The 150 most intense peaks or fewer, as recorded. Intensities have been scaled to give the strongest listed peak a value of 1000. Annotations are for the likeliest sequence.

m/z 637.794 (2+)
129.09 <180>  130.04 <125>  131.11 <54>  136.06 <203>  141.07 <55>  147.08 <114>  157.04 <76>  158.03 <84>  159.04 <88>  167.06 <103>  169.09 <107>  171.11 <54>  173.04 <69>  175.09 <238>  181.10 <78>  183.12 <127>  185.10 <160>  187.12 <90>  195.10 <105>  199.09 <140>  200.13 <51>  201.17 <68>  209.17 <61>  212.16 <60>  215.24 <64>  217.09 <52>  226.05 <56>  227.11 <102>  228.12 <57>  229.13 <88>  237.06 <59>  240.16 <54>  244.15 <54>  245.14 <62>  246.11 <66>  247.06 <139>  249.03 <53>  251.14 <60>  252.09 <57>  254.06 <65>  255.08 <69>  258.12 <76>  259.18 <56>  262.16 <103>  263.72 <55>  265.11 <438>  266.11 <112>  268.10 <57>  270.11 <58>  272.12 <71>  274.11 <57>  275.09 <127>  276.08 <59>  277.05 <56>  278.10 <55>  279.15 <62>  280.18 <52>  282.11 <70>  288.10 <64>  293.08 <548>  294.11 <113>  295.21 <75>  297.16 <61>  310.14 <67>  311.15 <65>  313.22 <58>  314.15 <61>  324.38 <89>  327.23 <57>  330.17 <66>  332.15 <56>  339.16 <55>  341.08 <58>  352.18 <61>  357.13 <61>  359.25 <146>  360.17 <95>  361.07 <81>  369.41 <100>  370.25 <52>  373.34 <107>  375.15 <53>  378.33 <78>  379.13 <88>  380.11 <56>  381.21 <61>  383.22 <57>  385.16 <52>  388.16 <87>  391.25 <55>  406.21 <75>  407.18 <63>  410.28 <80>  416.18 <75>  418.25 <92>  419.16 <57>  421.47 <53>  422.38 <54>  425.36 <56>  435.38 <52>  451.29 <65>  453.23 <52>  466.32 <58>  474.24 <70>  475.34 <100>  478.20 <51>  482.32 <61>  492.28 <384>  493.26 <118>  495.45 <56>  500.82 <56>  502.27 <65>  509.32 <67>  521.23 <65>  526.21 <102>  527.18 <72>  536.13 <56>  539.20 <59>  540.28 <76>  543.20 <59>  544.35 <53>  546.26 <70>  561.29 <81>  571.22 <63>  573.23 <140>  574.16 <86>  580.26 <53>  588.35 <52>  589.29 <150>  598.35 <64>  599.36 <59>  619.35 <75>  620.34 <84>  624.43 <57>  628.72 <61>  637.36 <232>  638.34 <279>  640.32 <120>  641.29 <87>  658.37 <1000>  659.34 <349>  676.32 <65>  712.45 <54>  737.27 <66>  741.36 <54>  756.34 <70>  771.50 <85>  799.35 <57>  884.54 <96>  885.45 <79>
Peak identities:
y1 175.09
y4 492.28
y6 756.34
y9(2+) 573.23
b2 293.08
b3 406.21
y1-17 158.03
y5-98 561.29
y6-98 658.37
y7-98 771.50
y8-98 884.54
b2-18 275.09
b3-18 388.16
b5-18 598.35
a2 265.11
imm Y 136.06
y4+i 493.26
Candidates, best first:
  EYIIPS(+79.97)PGYR 99%
Chemical formula: C56H84N13O19P; Explained intensity: 27%; Bond coverage: 6 of 9; Species: Mus musculus; Precursor neutral mass: 1273.573 Da; Order taken from the database: P5-S6, P7-Y9

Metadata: Sample from Mus musculus. Instrument: Orbitrap Fusion Lumos. MS2 resolution: low (0.5 m/z tolerance).